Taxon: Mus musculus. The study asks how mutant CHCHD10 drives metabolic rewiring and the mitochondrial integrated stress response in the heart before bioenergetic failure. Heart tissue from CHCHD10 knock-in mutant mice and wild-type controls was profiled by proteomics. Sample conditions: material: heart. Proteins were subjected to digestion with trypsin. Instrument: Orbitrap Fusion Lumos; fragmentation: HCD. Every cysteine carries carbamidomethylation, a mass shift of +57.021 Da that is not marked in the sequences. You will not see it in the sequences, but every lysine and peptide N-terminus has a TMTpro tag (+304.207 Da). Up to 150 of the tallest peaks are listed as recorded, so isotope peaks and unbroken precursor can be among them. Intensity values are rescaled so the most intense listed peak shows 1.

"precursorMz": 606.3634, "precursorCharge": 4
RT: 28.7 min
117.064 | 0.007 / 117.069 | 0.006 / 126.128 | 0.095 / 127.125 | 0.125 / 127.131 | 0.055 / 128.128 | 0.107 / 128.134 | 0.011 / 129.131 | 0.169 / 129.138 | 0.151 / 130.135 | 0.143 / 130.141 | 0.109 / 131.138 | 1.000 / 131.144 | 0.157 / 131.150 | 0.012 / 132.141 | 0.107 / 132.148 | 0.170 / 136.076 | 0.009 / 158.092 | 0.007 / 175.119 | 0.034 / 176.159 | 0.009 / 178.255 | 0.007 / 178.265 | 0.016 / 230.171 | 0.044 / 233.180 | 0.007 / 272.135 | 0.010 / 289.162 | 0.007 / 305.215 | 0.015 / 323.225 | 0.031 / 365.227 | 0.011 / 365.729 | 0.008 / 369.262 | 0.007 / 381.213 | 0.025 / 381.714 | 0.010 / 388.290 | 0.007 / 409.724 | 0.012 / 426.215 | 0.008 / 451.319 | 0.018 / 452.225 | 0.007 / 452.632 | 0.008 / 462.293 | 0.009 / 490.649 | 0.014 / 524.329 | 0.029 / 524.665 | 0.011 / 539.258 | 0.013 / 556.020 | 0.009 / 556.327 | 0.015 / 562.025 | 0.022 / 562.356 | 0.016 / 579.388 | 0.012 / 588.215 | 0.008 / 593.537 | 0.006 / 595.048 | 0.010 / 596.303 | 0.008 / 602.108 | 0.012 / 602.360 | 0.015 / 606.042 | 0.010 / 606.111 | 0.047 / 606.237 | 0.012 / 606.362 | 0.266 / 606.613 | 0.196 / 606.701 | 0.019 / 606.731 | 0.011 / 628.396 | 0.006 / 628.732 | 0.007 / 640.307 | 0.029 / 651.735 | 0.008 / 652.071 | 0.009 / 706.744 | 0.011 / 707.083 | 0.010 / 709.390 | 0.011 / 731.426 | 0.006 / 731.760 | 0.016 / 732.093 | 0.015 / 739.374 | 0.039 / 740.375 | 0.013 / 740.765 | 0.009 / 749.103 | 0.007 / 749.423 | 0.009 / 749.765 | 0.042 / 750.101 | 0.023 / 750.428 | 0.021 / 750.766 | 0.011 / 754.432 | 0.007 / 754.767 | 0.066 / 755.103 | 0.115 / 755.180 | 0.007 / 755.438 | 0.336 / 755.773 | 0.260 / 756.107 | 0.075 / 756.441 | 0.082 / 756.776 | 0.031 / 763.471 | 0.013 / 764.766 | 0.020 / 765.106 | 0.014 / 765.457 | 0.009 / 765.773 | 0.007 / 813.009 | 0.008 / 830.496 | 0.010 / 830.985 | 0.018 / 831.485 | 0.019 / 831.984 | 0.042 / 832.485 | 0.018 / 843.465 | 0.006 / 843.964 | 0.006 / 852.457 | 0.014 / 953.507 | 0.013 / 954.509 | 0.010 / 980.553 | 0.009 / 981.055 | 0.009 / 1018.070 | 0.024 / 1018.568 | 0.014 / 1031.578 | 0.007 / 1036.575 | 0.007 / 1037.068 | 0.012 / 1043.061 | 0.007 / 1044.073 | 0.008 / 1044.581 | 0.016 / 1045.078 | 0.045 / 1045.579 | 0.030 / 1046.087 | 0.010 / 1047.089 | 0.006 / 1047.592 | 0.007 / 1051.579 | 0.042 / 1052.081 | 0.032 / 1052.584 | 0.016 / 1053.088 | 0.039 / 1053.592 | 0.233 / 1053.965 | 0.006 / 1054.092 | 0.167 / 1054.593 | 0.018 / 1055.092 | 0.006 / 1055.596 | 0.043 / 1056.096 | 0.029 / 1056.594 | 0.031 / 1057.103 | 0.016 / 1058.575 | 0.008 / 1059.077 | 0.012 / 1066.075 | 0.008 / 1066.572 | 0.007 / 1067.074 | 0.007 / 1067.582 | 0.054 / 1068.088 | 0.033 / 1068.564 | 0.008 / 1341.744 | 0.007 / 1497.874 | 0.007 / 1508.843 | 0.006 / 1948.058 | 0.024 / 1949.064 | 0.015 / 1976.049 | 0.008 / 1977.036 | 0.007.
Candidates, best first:
1) KGEKNTIVTSYNR - very likely, 90%
Mods: only the fixed ones; Mass error: +3.4 ppm; Share of listed intensity explained: 53%; Cleavages seen: 11 of 12; Protein: Aconitate hydratase, mitochondrial (Aco2, Q99KI0); Taxon: Mus musculus; Precursor neutral mass: 2421.424 Da
Peak assignments: reporter at 126.128, reporter at 127.125, reporter at 127.131, reporter at 128.128, reporter at 128.134, reporter at 129.131, reporter at 129.138, reporter at 130.135, reporter at 130.141, reporter at 131.138, reporter at 131.144, reporter at 131.150, reporter at 132.141, reporter at 132.148, immonium Y at 136.076, y1-NH3 at 158.092, y1 at 175.119, y2-NH3 at 272.135, y2 at 289.162, intact tag at 305.215, b1²⁺ at 369.262, y3 at 452.225, b4³⁺ at 452.632, b3²⁺ at 462.293, b5³⁺ at 490.649, b6³⁺ at 524.329, b6³⁺+i at 524.665, y4 at 539.258, b7³⁺ at 562.025, b7³⁺+i at 562.356, b8³⁺ at 595.048, parent-NH3⁴⁺ at 602.108, parent-NH3⁴⁺+i at 602.360, parent⁴⁺ at 606.362, parent⁴⁺+i at 606.613, y5 at 640.307, y6 at 739.374, y6+i at 740.375, y12²⁺ at 843.465, y12²⁺+i at 843.964, y7 at 852.457, y8 at 953.507, y8+i at 954.509